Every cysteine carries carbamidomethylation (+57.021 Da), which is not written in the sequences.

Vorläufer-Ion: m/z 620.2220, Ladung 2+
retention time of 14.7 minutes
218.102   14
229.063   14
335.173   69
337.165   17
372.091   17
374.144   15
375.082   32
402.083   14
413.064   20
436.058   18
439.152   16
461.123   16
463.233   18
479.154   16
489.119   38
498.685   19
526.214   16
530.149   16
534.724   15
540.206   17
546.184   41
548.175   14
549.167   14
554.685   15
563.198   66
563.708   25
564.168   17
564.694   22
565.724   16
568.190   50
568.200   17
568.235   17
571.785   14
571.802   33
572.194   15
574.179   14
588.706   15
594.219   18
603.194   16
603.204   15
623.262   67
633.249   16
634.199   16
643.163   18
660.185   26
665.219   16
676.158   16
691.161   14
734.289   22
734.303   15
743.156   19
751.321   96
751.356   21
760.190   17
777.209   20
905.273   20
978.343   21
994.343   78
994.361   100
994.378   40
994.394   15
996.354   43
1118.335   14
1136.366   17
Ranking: {"NMY[Phospho]QCQMGK": "99%"}
Theoretical neutral mass: 1238.4284 Da
Error: +0.9 ppm
Matched intensity: 37%
Bonds covered: 6 of 8
From protein: DNA-directed RNA polymerase I subunit RPA2 (POLR1B, Q9H9Y6)
Location: 685-693
Taxon: Homo sapiens
Fragment matches: 994.36 = y7, 751.32 = y6, 335.17 = y3, 623.26 = y5, 563.20 = y8^2, 489.12 = b3, 660.19 = int Y[Phospho]QCQ, 734.29 = y6-NH3, 777.21 = b5, 905.27 = b6, 463.23 = y4, 760.19 = b5-NH3, 461.12 = a3, 554.69 = y8-NH3^2, 229.06 = b2-NH3

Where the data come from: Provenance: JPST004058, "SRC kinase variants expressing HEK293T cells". Organism of origin: Homo sapiens. Recorded for this sample: strain: HEK293T; material: cell lysate; extract: TiO2 phosphopeptide enrichment. The digest was prepared with trypsin.